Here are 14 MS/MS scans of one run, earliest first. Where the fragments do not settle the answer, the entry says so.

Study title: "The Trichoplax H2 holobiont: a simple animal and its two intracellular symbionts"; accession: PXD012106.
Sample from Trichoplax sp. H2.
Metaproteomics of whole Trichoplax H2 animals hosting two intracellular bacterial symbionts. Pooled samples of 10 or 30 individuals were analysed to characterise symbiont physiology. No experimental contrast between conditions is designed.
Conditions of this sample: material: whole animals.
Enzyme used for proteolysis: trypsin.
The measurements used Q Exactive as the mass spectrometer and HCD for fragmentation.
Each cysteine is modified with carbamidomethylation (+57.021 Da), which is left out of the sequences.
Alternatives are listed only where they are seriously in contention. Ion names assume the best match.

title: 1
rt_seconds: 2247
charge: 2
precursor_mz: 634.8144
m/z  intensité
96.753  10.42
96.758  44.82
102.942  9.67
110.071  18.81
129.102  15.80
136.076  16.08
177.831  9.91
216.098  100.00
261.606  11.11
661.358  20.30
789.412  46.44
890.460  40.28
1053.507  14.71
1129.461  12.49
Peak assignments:
- y6, 661.358
- y7, 789.412
- y8, 890.460
- b2, 216.098
- y1-H2O, 129.102
- imm(Y), 136.076
Best hit: TNYTQATADRK
Estimated confidence: highly likely
Bond coverage: 4 of 10
Source protein: Dynein regulatory complex subunit 2 (TRIADDRAFT_32405, B3SAP1)
Residues whose order the peaks leave open: T1-N2, A6-K11

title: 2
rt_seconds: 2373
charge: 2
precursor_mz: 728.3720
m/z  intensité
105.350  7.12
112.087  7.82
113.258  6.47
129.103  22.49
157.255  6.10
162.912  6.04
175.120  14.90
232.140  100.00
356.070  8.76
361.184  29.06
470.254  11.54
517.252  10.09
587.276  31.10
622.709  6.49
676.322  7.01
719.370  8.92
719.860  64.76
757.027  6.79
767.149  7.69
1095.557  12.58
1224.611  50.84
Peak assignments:
- y1, 175.120
- y2, 232.140
- y3, 361.184
- y5, 587.276
- y8++, 470.254
- b4, 517.252
- b9, 1095.557
- b10, 1224.611
- precursor-H2O++, 719.370
- precursor-NH3++, 719.860
- imm(R-NH3), 112.087
Best hit: MKQEPVRPEEGR
Estimated confidence: highly likely
Bond coverage: 5 of 11
Source protein: Uncharacterized protein (TRIADDRAFT_20369, B3RIM6)
Residues whose order the peaks leave open: M1-E4, P5-R7, P8-E9

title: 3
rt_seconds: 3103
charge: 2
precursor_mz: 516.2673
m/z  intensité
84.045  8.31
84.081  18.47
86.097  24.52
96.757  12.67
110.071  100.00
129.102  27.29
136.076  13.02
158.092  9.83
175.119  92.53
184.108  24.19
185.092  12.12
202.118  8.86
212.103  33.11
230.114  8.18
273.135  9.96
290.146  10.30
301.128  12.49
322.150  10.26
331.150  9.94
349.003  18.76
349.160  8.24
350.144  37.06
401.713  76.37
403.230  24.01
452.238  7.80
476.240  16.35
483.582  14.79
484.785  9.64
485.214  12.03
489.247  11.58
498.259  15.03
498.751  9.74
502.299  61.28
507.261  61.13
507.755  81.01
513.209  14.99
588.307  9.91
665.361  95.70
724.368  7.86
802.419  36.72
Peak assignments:
- y1, 175.119
- y2, 290.146
- y3, 403.230
- y4, 502.299
- y5, 665.361
- y6, 802.419
- y6++, 401.713
- y7++, 452.238
- b2, 230.114
- y1-NH3, 158.092
- b2-H2O, 212.103
- b3-H2O, 349.160
- b3-NH3, 350.144
- b4-NH3, 513.209
- a2, 202.118
- precursor-H2O++, 507.261
- precursor-NH3++, 507.755
- internal-HY-CO, 273.135
- internal-HY, 301.128
- imm(Q-NH3), 84.045
- imm(L/I), 86.097
- imm(H), 110.071
- imm(Y), 136.076
Best hit: QTHYVLDR
Estimated confidence: almost certain
Bond coverage: 7 of 7
Source protein: Lipoxygenase domain-containing protein (TRIADDRAFT_63720, B3RR87)
Residues whose order the peaks leave open: none

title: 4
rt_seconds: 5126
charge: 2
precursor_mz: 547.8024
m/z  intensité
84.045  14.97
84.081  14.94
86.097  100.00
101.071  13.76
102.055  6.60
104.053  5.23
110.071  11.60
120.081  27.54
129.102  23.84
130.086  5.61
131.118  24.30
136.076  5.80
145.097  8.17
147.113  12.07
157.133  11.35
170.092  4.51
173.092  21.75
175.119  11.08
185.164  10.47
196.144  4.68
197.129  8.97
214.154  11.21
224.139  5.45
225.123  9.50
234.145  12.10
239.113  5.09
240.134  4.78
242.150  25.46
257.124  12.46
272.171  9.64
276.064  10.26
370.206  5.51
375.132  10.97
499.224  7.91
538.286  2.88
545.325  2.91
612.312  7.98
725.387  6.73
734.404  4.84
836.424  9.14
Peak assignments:
- y2, 257.124
- y4, 499.224
- y5, 612.312
- y6, 725.387
- b2, 242.150
- b3, 370.206
- y1-H2O, 102.055
- y2-H2O, 239.113
- y7-NH3, 836.424
- b2-H2O, 224.139
- b2-NH3, 225.123
- a2, 214.154
- imm(Q-NH3), 84.045
- imm(L/I), 86.097
- imm(Q), 101.071
- imm(H), 110.071
Best hit: LQQLINQHT
Estimated confidence: almost certain
Bond coverage: 5 of 8
Source protein: Thioredoxin (TRIADDRAFT_25254, B3RXW3)
Residues whose order the peaks leave open: L1-Q2, N6-Q7, H8-T9

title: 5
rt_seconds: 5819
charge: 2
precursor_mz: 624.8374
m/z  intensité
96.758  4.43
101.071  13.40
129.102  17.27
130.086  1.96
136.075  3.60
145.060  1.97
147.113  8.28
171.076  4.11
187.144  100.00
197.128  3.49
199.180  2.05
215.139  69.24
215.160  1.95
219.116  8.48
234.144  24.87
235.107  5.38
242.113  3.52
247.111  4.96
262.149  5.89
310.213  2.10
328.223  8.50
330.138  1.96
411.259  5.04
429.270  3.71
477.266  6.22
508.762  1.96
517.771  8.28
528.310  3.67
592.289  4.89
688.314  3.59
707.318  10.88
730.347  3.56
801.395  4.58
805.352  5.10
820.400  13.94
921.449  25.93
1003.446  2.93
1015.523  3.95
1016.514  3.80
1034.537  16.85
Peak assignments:
- y1, 147.113
- y2, 234.144
- y4, 477.266
- y5, 592.289
- y6, 707.318
- y7, 820.400
- y8, 921.449
- y9, 1034.537
- y9++, 517.771
- b2, 215.139
- b3, 328.223
- b4, 429.270
- b9, 1015.523
- y1-H2O, 129.102
- y1-NH3, 130.086
- y9-H2O, 1016.514
- y9-H2O++, 508.762
- b2-H2O, 197.128
- b3-H2O, 310.213
- b4-H2O, 411.259
- a2, 187.144
Best hit: TLLTLDDKDSK
Estimated confidence: almost certain
Bond coverage: 8 of 10
Source protein: Small ribosomal subunit protein uS4 (TRIADDRAFT_35517, B3RPS2)
Residues whose order the peaks leave open: T1-L2, K8-D9

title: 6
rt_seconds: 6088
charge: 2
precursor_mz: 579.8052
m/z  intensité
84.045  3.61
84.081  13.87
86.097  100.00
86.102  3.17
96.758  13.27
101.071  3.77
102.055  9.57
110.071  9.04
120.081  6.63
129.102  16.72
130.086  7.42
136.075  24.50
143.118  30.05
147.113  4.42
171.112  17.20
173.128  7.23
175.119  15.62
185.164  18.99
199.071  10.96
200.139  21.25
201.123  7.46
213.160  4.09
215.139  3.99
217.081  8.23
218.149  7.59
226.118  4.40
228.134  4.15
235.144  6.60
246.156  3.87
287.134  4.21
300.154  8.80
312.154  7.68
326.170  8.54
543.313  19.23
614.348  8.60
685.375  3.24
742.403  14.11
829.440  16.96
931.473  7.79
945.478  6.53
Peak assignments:
- y1, 147.113
- y2, 218.149
- y5, 543.313
- y6, 614.348
- y8, 742.403
- y9, 829.440
- b2, 217.081
- y1-H2O, 129.102
- y1-NH3, 130.086
- y2-H2O, 200.139
- y2-NH3, 201.123
- b2-H2O, 199.071
- b3-H2O, 312.154
- a1, 102.055
- internal-SGAA, 287.134
- internal-LDA, 300.154
- internal-PLD, 326.170
- imm(E-H2O), 84.045
- imm(K-NH3), 84.081
- imm(L/I), 86.097
Best hit: ESISGAAPLDAK
Estimated confidence: almost certain
Bond coverage: 7 of 11
Source protein: Luciferin 4-monooxygenase (TRIADDRAFT_20283, B3RK46)
Residues whose order the peaks leave open: E1-S2, G5-A6, P8-D10

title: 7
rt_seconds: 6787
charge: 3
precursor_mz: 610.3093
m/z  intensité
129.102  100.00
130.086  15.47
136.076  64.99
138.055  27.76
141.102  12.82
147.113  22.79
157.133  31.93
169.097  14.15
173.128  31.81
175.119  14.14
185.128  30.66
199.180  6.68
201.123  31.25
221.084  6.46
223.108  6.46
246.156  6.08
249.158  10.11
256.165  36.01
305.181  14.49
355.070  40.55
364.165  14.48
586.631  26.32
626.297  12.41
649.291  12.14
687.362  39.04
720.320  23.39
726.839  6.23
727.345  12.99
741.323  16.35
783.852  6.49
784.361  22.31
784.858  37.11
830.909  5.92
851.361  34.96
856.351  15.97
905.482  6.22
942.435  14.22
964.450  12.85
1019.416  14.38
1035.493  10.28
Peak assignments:
- y1, 147.113
- y3, 305.181
- y7, 687.362
- y15++, 830.909
- y16+++, 586.631
- b2, 169.097
- y1-H2O, 129.102
- y1-NH3, 130.086
- a2, 141.102
Best hit: APNNEM[Oxidation]DLIKPAVDGTK
Estimated confidence: highly likely
Bond coverage: 5 of 16
Source protein: NAD-dependent epimerase/dehydratase domain-containing protein (TRIADDRAFT_52229, B3RM42)
Residues whose order the peaks leave open: N3-K10, P11-D14, G15-T16

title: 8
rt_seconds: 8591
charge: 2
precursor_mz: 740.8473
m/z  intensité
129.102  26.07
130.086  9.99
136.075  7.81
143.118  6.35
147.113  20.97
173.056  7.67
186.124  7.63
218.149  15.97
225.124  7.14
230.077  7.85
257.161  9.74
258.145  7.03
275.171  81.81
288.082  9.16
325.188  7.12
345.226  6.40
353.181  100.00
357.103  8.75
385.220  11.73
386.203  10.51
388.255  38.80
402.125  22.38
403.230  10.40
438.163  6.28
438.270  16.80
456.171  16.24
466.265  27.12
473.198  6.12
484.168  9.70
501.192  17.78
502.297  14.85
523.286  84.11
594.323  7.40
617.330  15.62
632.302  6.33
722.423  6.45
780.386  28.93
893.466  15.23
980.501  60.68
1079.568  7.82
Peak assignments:
- y1, 147.113
- y2, 275.171
- y3, 403.230
- y4, 502.297
- y5, 617.330
- y6, 780.386
- y7, 893.466
- y8, 980.501
- y9, 1079.568
- b2, 173.056
- b3, 288.082
- b4, 402.125
- b5, 501.192
- y1-H2O, 129.102
- y1-NH3, 130.086
- y2-H2O, 257.161
- y2-NH3, 258.145
- y3-H2O, 385.220
- y3-NH3, 386.203
- b5-NH3, 484.168
- a5, 473.198
- internal-DN, 230.077
- imm(Y), 136.075
Best hit: DGDNVSLYDVQQK
Estimated confidence: almost certain
Bond coverage: 11 of 12
Source protein: Coatomer subunit alpha (TRIADDRAFT_24616, B3RTT6)
Residues whose order the peaks leave open: D1-G2

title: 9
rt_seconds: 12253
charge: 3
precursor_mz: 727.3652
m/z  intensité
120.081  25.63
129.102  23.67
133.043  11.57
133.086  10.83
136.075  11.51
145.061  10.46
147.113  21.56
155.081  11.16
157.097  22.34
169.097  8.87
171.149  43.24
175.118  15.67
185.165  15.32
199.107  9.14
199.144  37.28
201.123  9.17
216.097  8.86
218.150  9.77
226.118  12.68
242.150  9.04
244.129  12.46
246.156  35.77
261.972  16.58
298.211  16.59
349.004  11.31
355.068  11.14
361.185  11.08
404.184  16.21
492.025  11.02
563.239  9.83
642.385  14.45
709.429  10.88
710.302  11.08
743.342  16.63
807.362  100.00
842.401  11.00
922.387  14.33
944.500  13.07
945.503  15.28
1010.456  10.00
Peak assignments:
- y1, 147.113
- y2, 218.150
- y6, 743.342
- y7, 842.401
- b2, 199.144
- b3, 298.211
- y1-H2O, 129.102
- y2-NH3, 201.123
- a2, 171.149
- imm(C(cam)), 133.043
- imm(Y), 136.075
Best hit: VVVVGNPANTNCLVM[Oxidation]SQYAK
Estimated confidence: highly likely
Bond coverage: 6 of 19
Source protein: Malate dehydrogenase (TRIADDRAFT_63987, B3S0L5)
Residues whose order the peaks leave open: V4-L13, M15-Y18

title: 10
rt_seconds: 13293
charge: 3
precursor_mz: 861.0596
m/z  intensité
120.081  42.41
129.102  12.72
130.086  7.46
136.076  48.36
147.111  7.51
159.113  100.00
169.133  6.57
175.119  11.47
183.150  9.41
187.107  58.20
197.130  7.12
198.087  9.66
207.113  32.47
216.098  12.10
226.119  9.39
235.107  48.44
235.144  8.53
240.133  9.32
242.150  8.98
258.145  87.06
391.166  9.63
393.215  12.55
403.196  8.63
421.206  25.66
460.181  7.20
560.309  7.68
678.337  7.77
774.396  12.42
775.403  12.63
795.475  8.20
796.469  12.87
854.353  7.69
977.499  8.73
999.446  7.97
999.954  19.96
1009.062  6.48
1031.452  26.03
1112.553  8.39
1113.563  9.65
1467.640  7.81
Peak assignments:
- y1, 147.111
- y7, 854.353
- y18++, 1031.452
- b2, 187.107
- b3, 258.145
- b4, 421.206
- y1-H2O, 129.102
- y1-NH3, 130.086
- y3-NH3, 391.166
- y18-CH4SO++, 999.446
- b3-H2O, 240.133
- b4-H2O, 403.196
- a2, 159.113
- a4, 393.215
- internal-VP-CO, 169.133
- internal-VP, 197.130
- internal-TN-H2O, 198.087
- internal-AY-CO, 207.113
- internal-TN, 216.098
- internal-AY, 235.107
- internal-PISGWH, 678.337
- imm(Y), 136.076
Best hit: SVAYVPISGWHGDNMIEESTNM[Oxidation]K
Estimated confidence: more likely than not
Runners-up: SVAYVPISGWHGDNM[Oxidation]IEESTNMK, less likely

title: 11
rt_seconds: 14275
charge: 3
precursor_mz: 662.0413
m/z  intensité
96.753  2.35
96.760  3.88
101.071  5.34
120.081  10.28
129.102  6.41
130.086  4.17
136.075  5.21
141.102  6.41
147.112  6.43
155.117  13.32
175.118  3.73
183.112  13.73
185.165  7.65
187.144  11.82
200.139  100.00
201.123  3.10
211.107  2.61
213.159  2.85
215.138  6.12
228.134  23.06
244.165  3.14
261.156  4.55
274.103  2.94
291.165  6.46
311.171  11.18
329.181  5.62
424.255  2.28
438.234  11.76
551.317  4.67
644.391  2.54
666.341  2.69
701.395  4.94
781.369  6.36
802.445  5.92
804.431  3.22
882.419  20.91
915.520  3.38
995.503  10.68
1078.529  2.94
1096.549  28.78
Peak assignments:
- y1, 147.112
- y2, 261.156
- y7, 701.395
- y8, 802.445
- y9, 915.520
- b2, 213.159
- y1-H2O, 129.102
- y1-NH3, 130.086
- a2, 185.165
- imm(Q), 101.071
Best hit: VIQAENTSIILTGAQALNK
Estimated confidence: highly likely
Bond coverage: 6 of 18
Source protein: Acetyl-CoA carboxylase (TRIADDRAFT_22916, B3RSH2)
Residues whose order the peaks leave open: V1-I2, Q3-I10, G13-L17

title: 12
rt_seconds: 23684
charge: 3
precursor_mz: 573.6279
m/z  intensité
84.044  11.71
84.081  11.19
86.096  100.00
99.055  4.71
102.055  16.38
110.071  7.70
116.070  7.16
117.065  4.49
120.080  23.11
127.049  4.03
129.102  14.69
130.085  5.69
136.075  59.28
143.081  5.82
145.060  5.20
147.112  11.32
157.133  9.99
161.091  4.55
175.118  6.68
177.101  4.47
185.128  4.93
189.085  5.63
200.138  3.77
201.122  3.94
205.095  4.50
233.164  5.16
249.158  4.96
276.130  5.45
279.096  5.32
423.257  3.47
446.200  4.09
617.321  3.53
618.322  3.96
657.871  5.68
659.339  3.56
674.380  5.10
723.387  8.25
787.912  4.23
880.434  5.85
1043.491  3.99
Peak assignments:
- y1, 147.112
- y3, 423.257
- y7, 880.434
- y8, 1043.491
- b2, 189.085
- y1-H2O, 129.102
- y1-NH3, 130.085
- b5-H2O, 446.200
- a2, 161.091
- internal-GF-CO, 177.101
- internal-GF, 205.095
- internal-GFA, 276.130
- internal-YD, 279.096
- imm(K-NH3), 84.081
- imm(L/I), 86.096
- imm(F), 120.080
- imm(Y), 136.075
Best hit: STGFAVIYDNLDYLK
Estimated confidence: highly likely
Bond coverage: 5 of 14
Source protein: 40S ribosomal protein S24 (TRIADDRAFT_63155, B3SDG9)
Residues whose order the peaks leave open: S1-T2, G3-I7, D9-D12, Y13-L14

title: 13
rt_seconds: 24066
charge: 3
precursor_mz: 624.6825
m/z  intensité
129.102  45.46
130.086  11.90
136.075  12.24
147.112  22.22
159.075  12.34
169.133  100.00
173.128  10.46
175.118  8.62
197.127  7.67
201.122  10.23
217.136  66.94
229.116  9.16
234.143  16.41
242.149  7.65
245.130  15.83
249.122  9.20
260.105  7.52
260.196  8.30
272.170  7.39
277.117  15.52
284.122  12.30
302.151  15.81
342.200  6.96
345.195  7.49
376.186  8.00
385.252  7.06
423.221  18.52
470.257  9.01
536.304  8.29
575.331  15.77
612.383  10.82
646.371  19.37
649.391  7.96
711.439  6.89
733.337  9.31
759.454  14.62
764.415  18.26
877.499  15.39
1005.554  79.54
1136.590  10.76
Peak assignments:
- y1, 147.112
- y2, 234.143
- y1-H2O, 129.102
- y1-NH3, 130.086
- a2, 159.075
Best hit: DAQKELLDKELELLSK
Estimated confidence: about even

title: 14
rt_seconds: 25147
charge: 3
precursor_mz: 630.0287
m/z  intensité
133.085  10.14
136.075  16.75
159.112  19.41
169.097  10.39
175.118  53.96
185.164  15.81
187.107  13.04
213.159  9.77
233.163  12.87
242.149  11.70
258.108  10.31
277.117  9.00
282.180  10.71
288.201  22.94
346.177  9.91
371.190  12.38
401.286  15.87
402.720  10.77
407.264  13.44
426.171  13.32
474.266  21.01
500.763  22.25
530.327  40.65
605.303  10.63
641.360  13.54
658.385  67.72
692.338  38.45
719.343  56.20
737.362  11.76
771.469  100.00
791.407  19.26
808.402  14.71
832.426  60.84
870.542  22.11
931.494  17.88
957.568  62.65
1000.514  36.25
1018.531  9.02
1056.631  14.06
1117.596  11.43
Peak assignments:
- y1, 175.118
- y2, 288.201
- y3, 401.286
- y4, 530.327
- y5, 658.385
- y6, 771.469
- y7, 870.542
- y8, 957.568
- y9, 1056.631
- b4, 426.171
- b7, 719.343
- b8, 832.426
- b9, 931.494
- b10, 1018.531
- b11, 1117.596
- y5-NH3, 641.360
- b10-H2O, 1000.514
- b10-H2O++, 500.763
- internal-VS-CO, 159.112
- internal-VS-H2O, 169.097
- internal-VI-CO, 185.164
- internal-VS, 187.107
- internal-VI, 213.159
- internal-IQ, 242.149
- internal-QE, 258.108
- internal-IQE, 371.190
- internal-PPVI, 407.264
Best hit: SSNHPPVIVSVIQELIR
Estimated confidence: almost certain
Bond coverage: 11 of 16
Source protein: U3 small nucleolar RNA-associated protein 15 homolog (TRIADDRAFT_30805, B3S863)
Residues whose order the peaks leave open: S1-H4, P5-V7